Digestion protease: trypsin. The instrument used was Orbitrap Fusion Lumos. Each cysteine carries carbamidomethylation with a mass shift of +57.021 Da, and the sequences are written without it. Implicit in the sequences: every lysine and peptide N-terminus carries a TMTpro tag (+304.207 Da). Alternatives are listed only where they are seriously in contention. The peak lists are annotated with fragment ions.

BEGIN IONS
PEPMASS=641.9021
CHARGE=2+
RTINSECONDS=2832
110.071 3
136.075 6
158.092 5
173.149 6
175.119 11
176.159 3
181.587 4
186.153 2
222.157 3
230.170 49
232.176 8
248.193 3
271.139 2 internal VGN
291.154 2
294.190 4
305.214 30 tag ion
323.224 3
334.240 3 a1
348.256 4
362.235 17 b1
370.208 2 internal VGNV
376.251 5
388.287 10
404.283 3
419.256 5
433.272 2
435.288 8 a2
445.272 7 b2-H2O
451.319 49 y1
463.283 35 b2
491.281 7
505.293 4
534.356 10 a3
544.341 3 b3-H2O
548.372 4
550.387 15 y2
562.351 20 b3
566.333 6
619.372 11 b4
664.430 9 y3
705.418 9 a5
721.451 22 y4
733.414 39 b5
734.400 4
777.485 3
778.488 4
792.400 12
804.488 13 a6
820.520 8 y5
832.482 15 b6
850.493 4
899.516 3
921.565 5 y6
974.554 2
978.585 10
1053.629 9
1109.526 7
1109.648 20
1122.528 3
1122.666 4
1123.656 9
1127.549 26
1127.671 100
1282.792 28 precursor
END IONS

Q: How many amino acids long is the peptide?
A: The peptide is 7 residues long.

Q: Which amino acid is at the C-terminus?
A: That is lysine (K).

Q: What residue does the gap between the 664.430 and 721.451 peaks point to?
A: Subtraction gives 57.021, which matches the residue mass of glycine (G) (57.021).

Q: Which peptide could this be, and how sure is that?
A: {"GTVGNVK": "99%"}

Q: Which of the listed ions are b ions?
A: b1, b2, b3, b4, b5 and b6.

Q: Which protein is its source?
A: 17S U2 SnRNP complex component HTATSF1 (Htatsf1, Q8BGC0), residues 728 to 734.

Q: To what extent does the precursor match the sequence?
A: Against the calculated m/z of 641.9024, the error is -0.4 ppm.

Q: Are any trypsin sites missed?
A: Missed sites: 0.